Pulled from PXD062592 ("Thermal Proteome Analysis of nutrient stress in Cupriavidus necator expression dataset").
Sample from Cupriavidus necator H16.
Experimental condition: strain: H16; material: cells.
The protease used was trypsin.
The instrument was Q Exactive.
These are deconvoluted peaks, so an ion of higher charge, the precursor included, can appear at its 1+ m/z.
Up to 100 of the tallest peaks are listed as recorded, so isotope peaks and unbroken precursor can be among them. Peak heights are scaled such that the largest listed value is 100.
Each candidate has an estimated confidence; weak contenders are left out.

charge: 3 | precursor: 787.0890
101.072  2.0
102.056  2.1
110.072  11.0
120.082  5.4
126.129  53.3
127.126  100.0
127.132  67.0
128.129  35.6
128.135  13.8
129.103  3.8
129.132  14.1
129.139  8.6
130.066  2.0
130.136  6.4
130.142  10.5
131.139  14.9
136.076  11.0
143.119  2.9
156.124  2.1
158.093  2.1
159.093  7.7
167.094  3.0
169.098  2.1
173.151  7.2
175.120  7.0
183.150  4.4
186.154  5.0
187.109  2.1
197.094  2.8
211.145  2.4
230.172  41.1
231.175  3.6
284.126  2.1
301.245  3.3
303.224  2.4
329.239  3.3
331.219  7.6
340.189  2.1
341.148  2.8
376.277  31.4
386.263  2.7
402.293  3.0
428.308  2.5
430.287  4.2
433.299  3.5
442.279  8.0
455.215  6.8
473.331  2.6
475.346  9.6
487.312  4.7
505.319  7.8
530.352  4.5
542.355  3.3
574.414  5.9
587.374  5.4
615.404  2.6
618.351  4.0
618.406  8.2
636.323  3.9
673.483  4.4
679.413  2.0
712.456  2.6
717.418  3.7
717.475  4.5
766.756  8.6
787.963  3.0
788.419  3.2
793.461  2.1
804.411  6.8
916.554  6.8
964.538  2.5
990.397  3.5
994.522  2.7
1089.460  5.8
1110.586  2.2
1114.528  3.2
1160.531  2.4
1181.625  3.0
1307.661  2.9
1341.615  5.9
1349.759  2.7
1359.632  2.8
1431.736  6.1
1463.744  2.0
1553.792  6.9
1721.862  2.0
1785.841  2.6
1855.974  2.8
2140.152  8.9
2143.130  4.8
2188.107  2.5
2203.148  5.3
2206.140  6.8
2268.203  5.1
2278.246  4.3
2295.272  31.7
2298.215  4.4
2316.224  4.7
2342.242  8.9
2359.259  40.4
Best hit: (tmt)-TVGMVYNPGEANSVVVVK(tmt) with a potassium ion in place of a proton (+37.956 Da); the site is not settled
Certainty: good, 90%
Runners-up: none
Species: Cupriavidus necator
Ion assignments:
127.126 → reporter
127.132 → reporter
126.129 → reporter
230.172 → cleaved tag
2359.259 → prec
128.129 → reporter
376.277 → y1
131.139 → reporter
129.132 → reporter
128.135 → reporter
136.076 → imm Y
130.142 → reporter
475.346 → y2
129.139 → reporter
331.219 → b1
130.136 → reporter
574.414 → y3
487.312 → b3
673.483 → y4
430.287 → b2
618.351 → b4
717.418 → b5
231.175 → cleaved tag M+1
402.293 → a2
994.522 → b7
1785.841 → b15
303.224 → a1